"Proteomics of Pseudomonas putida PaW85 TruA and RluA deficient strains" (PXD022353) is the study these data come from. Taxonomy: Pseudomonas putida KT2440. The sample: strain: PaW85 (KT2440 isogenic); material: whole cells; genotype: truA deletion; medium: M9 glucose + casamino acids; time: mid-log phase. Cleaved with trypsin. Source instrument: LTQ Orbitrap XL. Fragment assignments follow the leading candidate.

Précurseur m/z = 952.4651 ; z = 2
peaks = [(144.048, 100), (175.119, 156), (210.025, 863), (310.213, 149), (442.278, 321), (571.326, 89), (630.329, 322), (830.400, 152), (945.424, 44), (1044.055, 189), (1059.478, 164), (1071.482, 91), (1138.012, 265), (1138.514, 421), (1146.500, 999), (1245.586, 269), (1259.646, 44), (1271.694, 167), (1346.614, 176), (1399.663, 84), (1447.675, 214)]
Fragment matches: 175.119 [y1 +R] | 442.278 [y4 +PAV] | 571.326 [y5 +E] | 830.400 [y8 +GSD] | 945.424 [y9 +D] | 1059.478 [y10 +N] | 1146.500 [y11 +S] | 1245.586 [y12 +V] | 1346.614 [y13 +T] | 1447.675 [y14 +T] | 310.213 [b3-H2O]
Interpretation: LTLETTVSNDGSDEPAVR - secure, 99%
PTMs: none
Molecular formula: C78H130N22O33
Precursor mass error: -0.7 ppm
Cleavages seen: 10 of 17
From protein: Thioesterase putative domain-containing protein (PP_0262, Q88R72)
Protein positions: 125-142
Taxon: Pseudomonas putida
Observed mass: 1902.916 Da